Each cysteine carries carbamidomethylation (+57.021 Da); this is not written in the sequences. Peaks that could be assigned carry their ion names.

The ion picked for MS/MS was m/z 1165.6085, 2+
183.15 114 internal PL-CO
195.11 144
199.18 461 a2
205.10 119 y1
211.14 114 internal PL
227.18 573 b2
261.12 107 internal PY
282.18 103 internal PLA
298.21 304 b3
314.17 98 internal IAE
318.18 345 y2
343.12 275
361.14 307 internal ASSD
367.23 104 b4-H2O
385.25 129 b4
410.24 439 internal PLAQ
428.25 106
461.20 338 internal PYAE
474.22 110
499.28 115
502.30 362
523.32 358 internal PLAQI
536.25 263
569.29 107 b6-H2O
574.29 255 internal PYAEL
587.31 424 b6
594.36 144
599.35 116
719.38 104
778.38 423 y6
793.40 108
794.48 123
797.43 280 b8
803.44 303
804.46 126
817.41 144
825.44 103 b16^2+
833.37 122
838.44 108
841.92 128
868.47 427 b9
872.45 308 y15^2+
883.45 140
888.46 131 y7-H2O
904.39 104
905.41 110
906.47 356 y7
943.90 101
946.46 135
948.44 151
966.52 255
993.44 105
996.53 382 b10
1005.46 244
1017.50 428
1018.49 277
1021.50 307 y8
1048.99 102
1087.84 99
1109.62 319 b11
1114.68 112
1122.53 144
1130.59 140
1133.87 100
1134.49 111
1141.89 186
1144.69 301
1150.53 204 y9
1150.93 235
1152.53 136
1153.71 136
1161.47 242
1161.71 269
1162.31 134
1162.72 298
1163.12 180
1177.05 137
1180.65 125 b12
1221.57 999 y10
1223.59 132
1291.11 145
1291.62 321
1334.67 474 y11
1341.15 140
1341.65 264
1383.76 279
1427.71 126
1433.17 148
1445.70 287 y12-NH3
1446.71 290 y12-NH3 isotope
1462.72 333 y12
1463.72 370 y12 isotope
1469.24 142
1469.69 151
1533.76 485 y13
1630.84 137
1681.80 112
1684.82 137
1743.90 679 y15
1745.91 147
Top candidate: LLASSDPLAQIAEDKPYAELW
P(correct): 99%
Error: +7.8 ppm; Intensity explained: 54%; Protein: Mannose-6-phosphate isomerase (MPI, P34949); Species: Homo sapiens; Neutral mass: 2329.202 Da; Order not shown by the fragments: S5-D6, P7-L8, Y17-E19

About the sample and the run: The origin of the sample is Homo sapiens. Sample details: material: cell lysate tryptic digest; method: 1D RP UHPLC-MS/MS, 600 min gradient. Fragmentation used: HCD.